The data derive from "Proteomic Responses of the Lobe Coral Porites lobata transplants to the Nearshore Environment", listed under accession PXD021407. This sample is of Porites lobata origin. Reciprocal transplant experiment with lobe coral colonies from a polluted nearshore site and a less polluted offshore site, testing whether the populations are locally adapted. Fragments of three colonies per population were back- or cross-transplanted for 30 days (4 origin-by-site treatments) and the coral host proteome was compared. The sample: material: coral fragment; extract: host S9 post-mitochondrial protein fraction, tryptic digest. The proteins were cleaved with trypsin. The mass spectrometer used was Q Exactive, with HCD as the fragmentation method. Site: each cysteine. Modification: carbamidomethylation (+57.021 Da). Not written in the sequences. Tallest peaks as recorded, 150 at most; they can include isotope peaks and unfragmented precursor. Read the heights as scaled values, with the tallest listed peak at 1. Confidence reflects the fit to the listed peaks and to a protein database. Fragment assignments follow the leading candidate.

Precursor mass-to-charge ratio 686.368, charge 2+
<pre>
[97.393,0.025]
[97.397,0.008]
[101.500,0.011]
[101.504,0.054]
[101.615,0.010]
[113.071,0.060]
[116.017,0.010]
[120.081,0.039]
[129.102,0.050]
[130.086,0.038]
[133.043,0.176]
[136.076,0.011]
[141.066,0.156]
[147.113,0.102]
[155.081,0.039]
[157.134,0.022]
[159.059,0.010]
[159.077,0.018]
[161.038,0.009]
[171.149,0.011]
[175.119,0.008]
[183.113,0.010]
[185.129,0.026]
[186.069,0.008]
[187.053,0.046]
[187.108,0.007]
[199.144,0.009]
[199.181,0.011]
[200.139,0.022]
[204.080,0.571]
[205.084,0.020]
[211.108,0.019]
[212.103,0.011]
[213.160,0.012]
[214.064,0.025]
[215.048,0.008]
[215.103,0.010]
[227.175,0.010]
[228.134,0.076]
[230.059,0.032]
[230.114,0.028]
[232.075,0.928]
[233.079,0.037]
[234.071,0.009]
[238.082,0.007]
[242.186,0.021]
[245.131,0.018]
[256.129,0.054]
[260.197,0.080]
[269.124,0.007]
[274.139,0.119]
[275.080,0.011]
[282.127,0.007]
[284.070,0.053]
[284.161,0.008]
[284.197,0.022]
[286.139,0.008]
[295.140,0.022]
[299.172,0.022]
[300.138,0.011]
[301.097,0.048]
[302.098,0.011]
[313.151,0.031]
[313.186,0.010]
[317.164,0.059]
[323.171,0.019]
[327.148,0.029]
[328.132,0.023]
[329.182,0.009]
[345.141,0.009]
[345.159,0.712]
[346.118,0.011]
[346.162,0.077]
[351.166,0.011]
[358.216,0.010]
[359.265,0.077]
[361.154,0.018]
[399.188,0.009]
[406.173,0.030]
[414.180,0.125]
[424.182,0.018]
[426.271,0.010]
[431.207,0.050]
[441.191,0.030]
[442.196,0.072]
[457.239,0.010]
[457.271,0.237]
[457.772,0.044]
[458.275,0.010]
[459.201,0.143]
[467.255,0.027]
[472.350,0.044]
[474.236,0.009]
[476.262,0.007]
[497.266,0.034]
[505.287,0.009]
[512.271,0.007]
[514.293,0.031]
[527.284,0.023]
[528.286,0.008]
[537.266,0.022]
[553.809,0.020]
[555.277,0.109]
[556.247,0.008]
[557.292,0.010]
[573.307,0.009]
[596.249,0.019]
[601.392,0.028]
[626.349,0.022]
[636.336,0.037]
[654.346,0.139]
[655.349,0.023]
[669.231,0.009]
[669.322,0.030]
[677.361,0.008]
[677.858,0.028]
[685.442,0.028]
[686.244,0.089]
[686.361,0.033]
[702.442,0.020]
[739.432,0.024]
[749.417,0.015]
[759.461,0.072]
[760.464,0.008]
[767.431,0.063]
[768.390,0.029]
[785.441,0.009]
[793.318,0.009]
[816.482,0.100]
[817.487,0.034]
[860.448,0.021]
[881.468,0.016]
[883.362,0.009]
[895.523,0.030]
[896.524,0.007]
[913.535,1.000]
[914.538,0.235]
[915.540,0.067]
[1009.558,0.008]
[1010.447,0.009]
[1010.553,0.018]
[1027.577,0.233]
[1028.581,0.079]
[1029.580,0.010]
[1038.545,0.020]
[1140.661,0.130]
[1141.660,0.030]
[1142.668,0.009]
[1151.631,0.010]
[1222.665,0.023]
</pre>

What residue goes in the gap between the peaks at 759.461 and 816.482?
The step is 57.021; glycine (G) has residue mass 57.021 and matches it.

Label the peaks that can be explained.
y1+ at 147.113, y2+ at 260.197, y3+ at 359.265, y4+ at 472.350, y5+ at 601.392, y6+ at 702.442, y7+ at 759.461, y8+ at 816.482, y9+ at 913.535, y9++ at 457.271, y10+ at 1027.577, y10++ at 514.293, y11+ at 1140.661, b2+ at 232.075, b3+ at 345.159, b4+ at 459.201, y1-H2O+ at 129.102, y1-NH3+ at 130.086, y2-H2O+ at 242.186, y9-H2O+ at 895.523, y10-H2O+ at 1009.558, y10-NH3+ at 1010.553, y10-H2O++ at 505.287, b2-H2O+ at 214.064, b3-H2O+ at 327.148, b4-H2O+ at 441.191, b6-NH3+ at 596.249, b9-NH3+ at 883.362, a1+ at 133.043, a2+ at 204.080, a3+ at 317.164, a4+ at 431.207, precursor-H2O++ at 677.361, precursor-NH3++ at 677.858, int GT-H2O at 141.066, int PG at 155.081, int AL-CO at 157.134, int GT at 159.077, int AL at 185.129, int LN-CO at 200.139, int NP at 212.103, int IV at 213.160, int LN at 228.134, int NPG at 269.124, int ALN at 299.172, int PGGT at 313.151, int GGTE at 345.141, int PGGTE at 442.196, int PGGTEI at 555.277, a2+ isotope at 205.084, b2+ isotope at 233.079, b3+ isotope at 346.162, y9++ isotope at 457.772, y9++ 2nd isotope at 458.275, y7+ isotope at 760.464, y8+ isotope at 817.487, y9-H2O+ isotope at 896.524, y9+ isotope at 914.538, y9+ 2nd isotope at 915.540, y10+ isotope at 1028.581, y10+ 2nd isotope at 1029.580, y11+ isotope at 1141.660, y11+ 2nd isotope at 1142.668

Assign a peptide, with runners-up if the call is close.
1. CALNPGGTEIVLK: 99%

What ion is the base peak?
m/z 913.535 represents y9+, namely the last 9 residues (PGGTEIVLK), charge 1+.

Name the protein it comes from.
ADF-H domain-containing protein (PLOB_00042993, A0ABN8N3I1), residues 29 to 41.

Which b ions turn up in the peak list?
b2, b3 and b4.